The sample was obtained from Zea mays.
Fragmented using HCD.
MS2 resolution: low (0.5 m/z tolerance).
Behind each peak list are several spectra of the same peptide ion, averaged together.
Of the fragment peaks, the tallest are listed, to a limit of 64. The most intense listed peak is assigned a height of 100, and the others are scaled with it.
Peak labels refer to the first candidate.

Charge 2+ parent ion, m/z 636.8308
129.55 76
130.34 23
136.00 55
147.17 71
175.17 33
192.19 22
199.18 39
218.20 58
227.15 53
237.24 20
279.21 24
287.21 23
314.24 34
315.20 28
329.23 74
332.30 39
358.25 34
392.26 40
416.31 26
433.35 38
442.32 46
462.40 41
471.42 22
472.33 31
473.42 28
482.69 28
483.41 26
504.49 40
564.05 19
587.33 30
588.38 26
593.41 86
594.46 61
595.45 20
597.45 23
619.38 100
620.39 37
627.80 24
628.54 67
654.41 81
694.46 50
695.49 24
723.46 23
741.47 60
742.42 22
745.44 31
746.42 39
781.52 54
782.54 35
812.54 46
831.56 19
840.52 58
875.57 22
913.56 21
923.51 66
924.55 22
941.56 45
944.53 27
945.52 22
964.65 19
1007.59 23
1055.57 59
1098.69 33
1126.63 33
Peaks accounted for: 147.17 -> y1 +K, 218.20 -> y2 +A, 332.30 -> y3 +N, 433.35 -> y4 +T, 619.38 -> y6 +SV, 831.56 -> y8 +PD, 944.53 -> y9 +L, 329.23 -> b3 +RGD, 442.32 -> b4 +L, 654.41 -> b6 +PD, 741.47 -> b7 +S, 840.52 -> b8 +V, 941.56 -> b9 +T, 471.42 -> b9++, 1055.57 -> b10 +N, 1126.63 -> b11 +A, 564.05 -> b11++, 314.24 -> y3-H2O, 723.46 -> b7-H2O, 923.51 -> b9-H2O, 913.56 -> a9, 416.31 -> y4-NH3 or y8++, 627.80 -> p-H2O++, 620.39 -> y6 isotope, 742.42 -> b7 isotope
Sequence: RGDLPDSVTNAK, confident, 99%
Elemental formula: C52H89N17O20 | Intensity explained: 44% | Backbone bonds with an ion: 8 of 11 | Order taken from the database: R1-D3, P5-D6